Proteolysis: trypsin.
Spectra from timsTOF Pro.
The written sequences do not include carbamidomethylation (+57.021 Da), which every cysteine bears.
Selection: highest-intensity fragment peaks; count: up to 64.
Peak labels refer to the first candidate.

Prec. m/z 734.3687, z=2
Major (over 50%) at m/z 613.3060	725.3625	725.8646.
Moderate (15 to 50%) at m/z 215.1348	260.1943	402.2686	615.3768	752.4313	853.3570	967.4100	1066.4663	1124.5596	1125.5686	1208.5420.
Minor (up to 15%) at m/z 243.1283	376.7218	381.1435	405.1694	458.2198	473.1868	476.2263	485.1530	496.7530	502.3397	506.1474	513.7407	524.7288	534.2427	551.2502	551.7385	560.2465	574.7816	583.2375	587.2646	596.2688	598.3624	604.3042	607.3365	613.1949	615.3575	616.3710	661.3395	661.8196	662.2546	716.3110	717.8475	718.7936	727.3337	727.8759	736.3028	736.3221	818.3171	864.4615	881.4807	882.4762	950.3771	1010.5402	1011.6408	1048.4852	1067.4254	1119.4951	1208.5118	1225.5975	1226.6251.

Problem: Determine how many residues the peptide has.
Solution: The peptide has 13 residues.

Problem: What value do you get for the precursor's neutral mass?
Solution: Neutral mass: 1466.723 Da; formula: (m/z − 1.00728) × 2.

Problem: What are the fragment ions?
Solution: a2 (215.1348); b2 (243.1283); y2 (260.1943); y7(2+) (376.7218); y4 (402.2686); internal ITDQ (458.2198); y9-17(2+) (496.7530); b9-18(2+) (524.7288); b10-18(2+) (560.2465); b5 (587.2646); b11-17(2+) (596.2688); y6-17 (598.3624); y11-18(2+) (604.3042); y11(2+) (613.3060); y6 (615.3768); y12-17(2+) (661.3395); b6 (716.3110); precursor-18(2+) (725.3625); precursor-17(2+) (725.8646); y7 (752.4313); b7 (853.3570); y8-17 (864.4615); y8 (881.4807); y8 13C (882.4762); b8-17 (950.3771); b8 (967.4100); b9 (1066.4663); b10-18 (1119.4951); y10 (1124.5596); y10 13C (1125.5686); b11 (1208.5420); y11 (1225.5975)

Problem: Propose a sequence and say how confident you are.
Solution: EITDQEHNVAALK, 99%

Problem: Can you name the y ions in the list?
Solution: y2, y4, y6, y7, y8, y10 and y11.